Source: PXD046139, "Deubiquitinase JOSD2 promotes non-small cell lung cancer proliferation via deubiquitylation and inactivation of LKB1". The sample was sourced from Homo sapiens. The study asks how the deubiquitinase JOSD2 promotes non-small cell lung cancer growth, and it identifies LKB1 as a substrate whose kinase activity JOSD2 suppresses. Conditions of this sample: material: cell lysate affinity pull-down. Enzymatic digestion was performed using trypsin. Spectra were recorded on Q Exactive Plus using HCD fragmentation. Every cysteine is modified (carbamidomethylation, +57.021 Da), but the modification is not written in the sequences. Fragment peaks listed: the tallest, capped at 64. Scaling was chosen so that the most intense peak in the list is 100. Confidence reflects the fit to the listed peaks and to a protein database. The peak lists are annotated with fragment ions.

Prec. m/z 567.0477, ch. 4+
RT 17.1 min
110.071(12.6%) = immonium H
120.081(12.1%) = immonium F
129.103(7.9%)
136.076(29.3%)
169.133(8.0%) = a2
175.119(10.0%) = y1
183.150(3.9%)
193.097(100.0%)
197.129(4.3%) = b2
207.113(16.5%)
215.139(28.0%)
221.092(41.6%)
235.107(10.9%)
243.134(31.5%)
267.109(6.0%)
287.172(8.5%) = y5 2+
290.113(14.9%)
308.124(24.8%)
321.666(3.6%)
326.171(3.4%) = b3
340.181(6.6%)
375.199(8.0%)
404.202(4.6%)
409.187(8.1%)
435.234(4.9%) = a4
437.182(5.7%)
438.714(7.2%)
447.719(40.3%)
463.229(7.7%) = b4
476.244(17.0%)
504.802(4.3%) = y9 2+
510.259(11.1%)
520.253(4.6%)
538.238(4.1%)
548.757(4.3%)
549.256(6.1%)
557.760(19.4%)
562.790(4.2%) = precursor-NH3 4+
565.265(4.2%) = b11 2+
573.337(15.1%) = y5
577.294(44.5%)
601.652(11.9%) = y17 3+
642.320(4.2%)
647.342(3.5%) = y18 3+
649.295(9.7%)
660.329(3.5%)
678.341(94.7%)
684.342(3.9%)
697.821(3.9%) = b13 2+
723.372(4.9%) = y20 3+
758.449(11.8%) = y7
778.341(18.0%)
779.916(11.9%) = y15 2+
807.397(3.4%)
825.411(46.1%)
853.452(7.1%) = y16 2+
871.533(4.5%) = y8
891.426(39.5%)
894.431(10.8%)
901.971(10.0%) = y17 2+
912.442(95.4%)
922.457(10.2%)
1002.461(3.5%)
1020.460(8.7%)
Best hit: PVEHPFGGGNHQHIGKPSTIR
Estimated confidence: near certain
Mods: none | Formula: C100H153N33O28 | Calculated mass: 2264.1563 Da | Explained intensity: 16% | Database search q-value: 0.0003 | Protein: Large ribosomal subunit protein uL2 (RPL8, P62917) | Location: 206-226 | Species: Homo sapiens | Precursor neutral mass: 2264.162 Da | Specificity: one end was not made by the enzyme